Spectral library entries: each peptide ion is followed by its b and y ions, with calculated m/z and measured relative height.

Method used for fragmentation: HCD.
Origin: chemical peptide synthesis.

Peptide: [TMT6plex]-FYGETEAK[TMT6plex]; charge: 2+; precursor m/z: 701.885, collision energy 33
  376.276:43.0 = y1
  377.239:87.0 = b1
  447.313:60.0 = y2
  540.302:41.0 = b2
  576.355:22.0 = y3
  597.323:19.0 = b3
  677.403:48.0 = y4
  726.366:46.0 = b4
  806.446:14.0 = y5
  827.414:19.0 = b5
  863.467:63.0 = y6
  956.456:51.0 = b6
  1026.531:100.0 = y7
  1027.493:34.0 = b7

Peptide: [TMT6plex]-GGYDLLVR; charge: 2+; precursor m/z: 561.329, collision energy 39
  175.119:75.0 = y1
  274.187:6.0 = y2
  287.192:4.0 = b1
  344.213:4.0 = b2
  387.271:4.0 = y3
  500.355:67.0 = y4
  507.276:7.0 = b3
  615.382:3.0 = y5
  622.303:100.0 = b4
  735.387:52.0 = b5
  778.446:1.0 = y6
  835.467:3.0 = y7
  848.472:28.0 = b6
  947.540:8.0 = b7

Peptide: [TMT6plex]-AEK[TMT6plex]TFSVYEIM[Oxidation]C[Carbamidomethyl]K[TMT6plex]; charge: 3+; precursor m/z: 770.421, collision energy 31
  301.207:3.2 = b1
  342.175:6.5 = y3²⁺
  376.276:22.6 = y1
  394.258:6.5 = b3²⁺
  398.717:3.2 = y4²⁺
  430.250:6.5 = b2
  444.781:9.7 = b4²⁺
  518.316:19.4 = b5²⁺
  536.306:32.3 = y2
  544.770:3.2 = y6²⁺
  561.832:38.7 = b6²⁺
  611.366:51.6 = b7²⁺
  683.342:25.8 = y3
  692.897:48.4 = b8²⁺
  757.419:100.0 = b9²⁺
  796.426:16.1 = y4
  813.961:41.9 = b10²⁺
  887.479:9.7 = b11²⁺
  925.468:12.9 = y5
  940.507:3.2 = y11²⁺
  1088.532:12.9 = y6
  1122.656:3.2 = b6
  1221.724:6.5 = b7
  1274.632:3.2 = y8
  1384.788:6.5 = b8
  1513.830:6.5 = b9

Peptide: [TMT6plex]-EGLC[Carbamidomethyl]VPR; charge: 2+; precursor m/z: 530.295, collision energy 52
  175.119:49.0 = y1
  272.172:35.0 = y2
  359.213:31.0 = b1
  371.240:5.0 = y3
  416.234:100.0 = b2
  529.318:67.0 = b3
  531.271:3.0 = y4
  644.355:1.0 = y5
  689.349:15.0 = b4
  701.376:9.0 = y6

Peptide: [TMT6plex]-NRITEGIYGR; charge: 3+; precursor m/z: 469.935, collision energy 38
  175.119:76.0 = y1
  198.106:2.0 = y3²⁺
  232.140:22.0 = y2
  250.661:54.0 = b2²⁺
  254.648:1.0 = y4²⁺
  307.203:2.0 = b3²⁺
  344.213:17.0 = b1
  357.727:6.0 = b4²⁺
  395.204:68.0 = y3
  422.248:22.0 = b5²⁺
  450.759:82.0 = b6²⁺
  500.314:3.0 = b2
  507.301:61.0 = b7²⁺
  508.288:21.0 = y4
  532.796:6.0 = y9²⁺
  565.309:100.0 = y5
  588.832:27.0 = b8²⁺
  617.343:35.0 = b9²⁺
  694.352:41.0 = y6
  795.400:37.0 = y7
  900.510:11.0 = b6
  908.484:14.0 = y8
  1013.594:5.0 = b7

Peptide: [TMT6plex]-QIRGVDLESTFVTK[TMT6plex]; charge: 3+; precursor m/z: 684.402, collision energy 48
  120.081:80.0 = imm F
  314.211:15.0 = b3²⁺
  342.721:7.0 = b4²⁺
  358.229:48.0 = b1
  376.276:47.0 = y1
  392.256:5.0 = b5²⁺
  449.769:100.0 = b6²⁺
  471.313:24.0 = b2
  477.323:67.0 = y2
  506.311:6.0 = b7²⁺
  570.832:22.0 = b8²⁺
  576.392:26.0 = y3
  614.348:9.0 = b9²⁺
  627.414:6.0 = b3
  664.872:4.0 = b10²⁺
  723.460:7.0 = y4
  783.504:5.0 = b5
  898.531:23.0 = b6
  911.540:2.0 = y6
  1011.615:3.0 = b7
  1140.657:3.0 = b8

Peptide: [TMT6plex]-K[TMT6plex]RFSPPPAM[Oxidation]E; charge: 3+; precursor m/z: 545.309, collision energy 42
  148.060:32.0 = y1
  295.096:32.0 = y2
  372.268:16.0 = b2²⁺
  445.802:4.0 = b3²⁺
  489.318:24.0 = b4²⁺
  537.845:20.0 = b5²⁺
  586.371:100.0 = b6²⁺
  634.898:100.0 = b7²⁺
  670.416:68.0 = b8²⁺

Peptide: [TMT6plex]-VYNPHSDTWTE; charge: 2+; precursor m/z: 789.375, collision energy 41
  148.060:3.0 = y1
  249.108:4.0 = y2
  329.239:22.0 = b1
  420.732:6.0 = b5²⁺
  464.248:6.0 = b6²⁺
  492.302:30.0 = b2
  521.761:15.0 = b7²⁺
  606.345:100.0 = b3
  703.398:8.0 = b4
  840.457:2.0 = b5
  1042.516:1.0 = b7

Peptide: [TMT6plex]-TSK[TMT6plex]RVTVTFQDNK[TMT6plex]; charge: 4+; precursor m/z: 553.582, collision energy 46
  311.208:14.0 = b4³⁺
  331.218:10.0 = b1
  376.276:94.0 = y1
  377.913:7.0 = b6³⁺
  388.258:12.0 = b3²⁺
  410.936:3.0 = b7³⁺
  444.619:18.0 = b8³⁺
  466.308:8.0 = b4²⁺
  490.319:100.0 = y2
  493.641:7.0 = b9³⁺
  515.842:3.0 = b5²⁺
  536.328:27.0 = b10³⁺
  566.366:21.0 = b6²⁺
  574.670:12.0 = b11³⁺
  605.346:63.0 = y3
  615.900:16.0 = b7²⁺
  666.424:33.0 = b8²⁺
  733.404:15.0 = y4
  739.958:7.0 = b9²⁺
  803.988:6.0 = b10²⁺
  861.501:5.0 = b11²⁺
  880.473:5.0 = y5

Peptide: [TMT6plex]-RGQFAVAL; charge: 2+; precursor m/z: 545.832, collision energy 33
  132.102:48.0 = y1
  203.139:87.0 = y2
  302.207:6.0 = y3
  359.714:17.0 = b4²⁺
  386.271:8.0 = b1
  395.232:96.0 = b5²⁺
  443.293:4.0 = b2
  444.766:100.0 = b6²⁺
  480.285:42.0 = b7²⁺
  718.420:6.0 = b4
  789.457:28.0 = b5
  888.525:17.0 = b6
  959.562:5.0 = b7